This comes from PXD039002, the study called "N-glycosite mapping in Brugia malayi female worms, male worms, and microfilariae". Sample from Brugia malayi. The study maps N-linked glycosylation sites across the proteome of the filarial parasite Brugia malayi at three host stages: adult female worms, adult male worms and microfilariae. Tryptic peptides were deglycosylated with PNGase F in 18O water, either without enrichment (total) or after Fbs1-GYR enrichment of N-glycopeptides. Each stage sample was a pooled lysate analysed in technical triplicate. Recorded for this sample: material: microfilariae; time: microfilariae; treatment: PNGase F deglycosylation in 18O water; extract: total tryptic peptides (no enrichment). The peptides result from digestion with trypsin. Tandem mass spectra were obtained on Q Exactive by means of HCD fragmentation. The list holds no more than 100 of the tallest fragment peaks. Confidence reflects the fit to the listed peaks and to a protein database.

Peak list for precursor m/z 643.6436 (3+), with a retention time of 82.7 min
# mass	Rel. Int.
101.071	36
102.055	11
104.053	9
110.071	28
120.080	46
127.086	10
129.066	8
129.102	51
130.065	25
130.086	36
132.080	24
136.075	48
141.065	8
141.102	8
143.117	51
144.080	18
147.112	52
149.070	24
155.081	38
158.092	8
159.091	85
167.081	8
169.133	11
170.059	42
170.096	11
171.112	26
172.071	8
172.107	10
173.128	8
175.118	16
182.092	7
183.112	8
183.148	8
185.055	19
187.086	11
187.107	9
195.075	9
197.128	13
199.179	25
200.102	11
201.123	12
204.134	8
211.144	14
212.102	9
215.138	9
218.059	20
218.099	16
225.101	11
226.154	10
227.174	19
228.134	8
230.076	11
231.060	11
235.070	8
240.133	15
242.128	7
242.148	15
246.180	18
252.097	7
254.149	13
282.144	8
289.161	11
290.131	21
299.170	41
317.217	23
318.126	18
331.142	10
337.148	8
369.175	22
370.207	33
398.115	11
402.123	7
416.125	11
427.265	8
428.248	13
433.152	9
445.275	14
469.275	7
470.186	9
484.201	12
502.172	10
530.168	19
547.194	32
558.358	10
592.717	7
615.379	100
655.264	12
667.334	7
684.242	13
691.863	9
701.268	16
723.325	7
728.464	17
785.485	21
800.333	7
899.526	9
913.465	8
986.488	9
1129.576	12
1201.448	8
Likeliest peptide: WMDNPGVDDNGLGLQAVK [99%]
Modified residues: none | Mass error: -0.4 ppm | Bonds covered: 14 of 17 | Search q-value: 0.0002
Interpreted peaks:
615.379: y6
159.091: immonium W
147.112: y1
129.102: y1-18
299.170: internal GLQ
101.071: immonium Q
130.086: y1-17
370.207: internal GLQA
547.194: b4
317.217: y3
369.175: internal PGVD
290.131: a2
785.485: y8
530.168: b4-17
318.126: b2
246.180: y2
728.464: y7
701.268: b6
445.275: y4
254.149: internal PGV
684.242: b6-17
428.248: y4-17
484.201: internal PGVDD
1129.576: y11
558.358: y5
691.863: y14(2+)
433.152: b3
899.526: y9
104.053: immonium M
228.134: internal GLG
1201.448: b11
427.265: y4-18
402.123: internal DDNG
800.333: b7